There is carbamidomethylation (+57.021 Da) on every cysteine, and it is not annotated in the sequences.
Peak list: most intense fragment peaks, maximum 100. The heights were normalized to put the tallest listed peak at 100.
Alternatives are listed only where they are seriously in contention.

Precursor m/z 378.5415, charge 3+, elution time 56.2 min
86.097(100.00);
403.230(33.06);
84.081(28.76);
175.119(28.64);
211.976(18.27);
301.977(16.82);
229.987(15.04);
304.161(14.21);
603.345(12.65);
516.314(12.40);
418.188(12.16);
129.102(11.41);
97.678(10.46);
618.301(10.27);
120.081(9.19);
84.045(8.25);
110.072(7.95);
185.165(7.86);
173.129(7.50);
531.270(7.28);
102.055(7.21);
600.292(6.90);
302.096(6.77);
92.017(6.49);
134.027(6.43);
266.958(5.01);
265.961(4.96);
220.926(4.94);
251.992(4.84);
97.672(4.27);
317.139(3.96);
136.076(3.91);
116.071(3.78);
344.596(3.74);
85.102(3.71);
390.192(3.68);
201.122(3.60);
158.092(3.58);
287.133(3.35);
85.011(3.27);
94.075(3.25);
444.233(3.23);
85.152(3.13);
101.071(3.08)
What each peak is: 175.119 y1+, 304.161 y2+, 403.230 y3+, 516.314 y4+, 603.345 y5+, 317.139 b2+, 418.188 b3+, 531.270 b4+, 618.301 b5+, 158.092 y1-NH3+, 287.133 y2-NH3+, 600.292 b5-H2O+, 390.192 a3+, 173.129 internal-LS-CO, 201.122 internal-LS, 84.045 immonium E-H2O, 86.097 immonium L/I, 102.055 immonium E
Ranked matches:
#1 CRTLSLVER	secure, 99%
Chemical formula: C46H84N16O15S; Theoretical neutral mass: 1132.6023 Da; Bond coverage: 7 of 8; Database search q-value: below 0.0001; Source protein: Uncharacterized protein (LtaPh_1601400, A0A640KCE2); Residues: 189-197; Protein's organism: Leishmania tarentolae; Residues the ladder does not order: C1-R2

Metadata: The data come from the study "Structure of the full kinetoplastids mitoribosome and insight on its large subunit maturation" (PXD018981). The study covers Leishmania tarentolae and Trypanosoma cruzi cruzi. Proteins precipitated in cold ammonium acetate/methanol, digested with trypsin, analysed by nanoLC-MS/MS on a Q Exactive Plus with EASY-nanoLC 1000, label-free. Proteins were subjected to digestion with trypsin. Frag. method: HCD.